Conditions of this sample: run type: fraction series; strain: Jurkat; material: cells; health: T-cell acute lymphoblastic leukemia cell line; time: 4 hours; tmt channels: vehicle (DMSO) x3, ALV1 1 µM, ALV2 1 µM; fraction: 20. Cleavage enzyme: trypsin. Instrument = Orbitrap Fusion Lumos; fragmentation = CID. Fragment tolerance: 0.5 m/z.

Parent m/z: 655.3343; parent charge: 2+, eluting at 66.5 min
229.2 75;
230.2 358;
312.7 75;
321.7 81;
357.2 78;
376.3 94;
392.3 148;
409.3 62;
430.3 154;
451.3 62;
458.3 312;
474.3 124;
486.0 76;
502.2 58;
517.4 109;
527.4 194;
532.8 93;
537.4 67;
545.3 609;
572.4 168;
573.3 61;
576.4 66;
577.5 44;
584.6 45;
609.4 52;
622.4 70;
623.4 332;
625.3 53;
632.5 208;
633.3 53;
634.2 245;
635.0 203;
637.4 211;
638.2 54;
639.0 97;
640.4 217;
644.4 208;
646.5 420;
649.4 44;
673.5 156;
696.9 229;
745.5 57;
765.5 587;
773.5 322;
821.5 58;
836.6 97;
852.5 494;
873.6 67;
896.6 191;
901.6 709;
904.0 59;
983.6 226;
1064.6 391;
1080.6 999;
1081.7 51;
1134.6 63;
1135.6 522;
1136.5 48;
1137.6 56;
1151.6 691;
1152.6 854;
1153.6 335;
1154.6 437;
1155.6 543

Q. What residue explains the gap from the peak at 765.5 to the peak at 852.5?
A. The observed gap, 87.0, agrees with the residue mass of serine (S), 87.0.

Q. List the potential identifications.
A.
1. [TMT6plex]-PMSPMQYAR, probability 99%

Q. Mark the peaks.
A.
229.2 y2-NH3
392.3 y3-NH3
409.3 y3
430.3 a2
458.3 b2
517.4 a3
527.4 b3-H2O
537.4 y4
545.3 b3
646.5 precursor-H2O++
745.5 a5
765.5 y6
773.5 b5
852.5 y7
873.6 a6
901.6 b6
983.6 y8
1064.6 b7
1135.6 b8
1136.5 b8 isotope

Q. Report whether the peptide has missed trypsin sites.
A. It has none.